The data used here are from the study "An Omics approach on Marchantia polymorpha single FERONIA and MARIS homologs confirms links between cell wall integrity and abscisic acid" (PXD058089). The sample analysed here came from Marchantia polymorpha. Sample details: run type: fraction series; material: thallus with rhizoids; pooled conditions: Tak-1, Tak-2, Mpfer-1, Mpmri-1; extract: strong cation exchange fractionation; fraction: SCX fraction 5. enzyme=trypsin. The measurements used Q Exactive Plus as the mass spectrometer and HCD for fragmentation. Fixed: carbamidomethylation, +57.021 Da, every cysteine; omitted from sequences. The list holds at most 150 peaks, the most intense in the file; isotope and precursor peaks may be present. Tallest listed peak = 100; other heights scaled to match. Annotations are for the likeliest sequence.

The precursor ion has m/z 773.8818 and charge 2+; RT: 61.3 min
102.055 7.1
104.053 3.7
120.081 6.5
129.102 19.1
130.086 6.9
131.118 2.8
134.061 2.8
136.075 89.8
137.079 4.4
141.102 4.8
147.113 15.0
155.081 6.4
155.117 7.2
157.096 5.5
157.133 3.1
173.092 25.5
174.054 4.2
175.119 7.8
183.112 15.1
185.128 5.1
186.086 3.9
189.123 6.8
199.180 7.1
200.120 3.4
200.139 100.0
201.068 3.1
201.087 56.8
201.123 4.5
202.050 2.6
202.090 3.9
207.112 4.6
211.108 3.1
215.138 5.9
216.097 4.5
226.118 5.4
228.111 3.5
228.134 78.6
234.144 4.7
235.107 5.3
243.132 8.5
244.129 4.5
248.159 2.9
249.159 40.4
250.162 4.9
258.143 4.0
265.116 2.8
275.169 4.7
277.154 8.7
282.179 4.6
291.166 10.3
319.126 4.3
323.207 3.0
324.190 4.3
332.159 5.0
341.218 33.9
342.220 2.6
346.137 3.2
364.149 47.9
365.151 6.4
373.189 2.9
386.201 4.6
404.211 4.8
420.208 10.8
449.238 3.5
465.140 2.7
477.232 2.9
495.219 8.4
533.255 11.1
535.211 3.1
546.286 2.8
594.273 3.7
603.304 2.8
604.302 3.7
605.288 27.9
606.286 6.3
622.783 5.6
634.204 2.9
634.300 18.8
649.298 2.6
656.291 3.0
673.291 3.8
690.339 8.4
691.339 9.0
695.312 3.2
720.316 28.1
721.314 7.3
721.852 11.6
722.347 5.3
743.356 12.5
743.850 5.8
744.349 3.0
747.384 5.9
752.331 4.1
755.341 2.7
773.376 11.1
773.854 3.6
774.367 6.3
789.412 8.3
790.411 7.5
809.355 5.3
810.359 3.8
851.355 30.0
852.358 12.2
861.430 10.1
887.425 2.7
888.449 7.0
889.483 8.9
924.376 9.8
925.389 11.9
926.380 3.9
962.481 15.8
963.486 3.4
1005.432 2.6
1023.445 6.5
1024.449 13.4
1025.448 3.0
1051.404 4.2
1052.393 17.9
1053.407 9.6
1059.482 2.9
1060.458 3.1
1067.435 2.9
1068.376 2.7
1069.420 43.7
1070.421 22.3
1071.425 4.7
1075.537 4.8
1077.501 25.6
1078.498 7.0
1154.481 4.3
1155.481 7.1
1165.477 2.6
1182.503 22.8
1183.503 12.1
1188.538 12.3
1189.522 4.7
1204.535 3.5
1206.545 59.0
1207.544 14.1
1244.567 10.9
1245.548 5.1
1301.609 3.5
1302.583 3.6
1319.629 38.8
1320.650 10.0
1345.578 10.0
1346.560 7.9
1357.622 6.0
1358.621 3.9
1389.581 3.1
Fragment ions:
- 102.055: immonium E
- 129.102: y1-H2O
- 130.086: y1-NH3
- 147.113: y1
- 200.139: a2
- 211.108: b2-NH3
- 228.134: b2
- 258.143: y2-NH3
- 275.169: y2
- 323.207: b3-H2O
- 324.190: b3-NH3
- 341.218: b3
- 342.220: b3 isotope
- 386.201: y3-H2O
- 404.211: y3
- 533.255: y4
- 634.300: y5
- 747.384: y6
- 861.430: y7
- 962.481: y8
- 963.486: y8 isotope
- 1059.482: y9-H2O
- 1077.501: y9
- 1078.498: y9 isotope
- 1188.538: y10-H2O
- 1189.522: y10-NH3
- 1206.545: y10
- 1207.544: y10 isotope
- 1301.609: y11-H2O
- 1319.629: y11
Rank 1: NLIEDTNLTEEQK, 99%
Formula: C64H107N17O27
Precursor mass error: -2.1 ppm
Share of listed intensity explained: 33%
Taxon: Marchantia polymorpha
Measured neutral mass: 1545.749 Da
Order taken from the database: N1-L2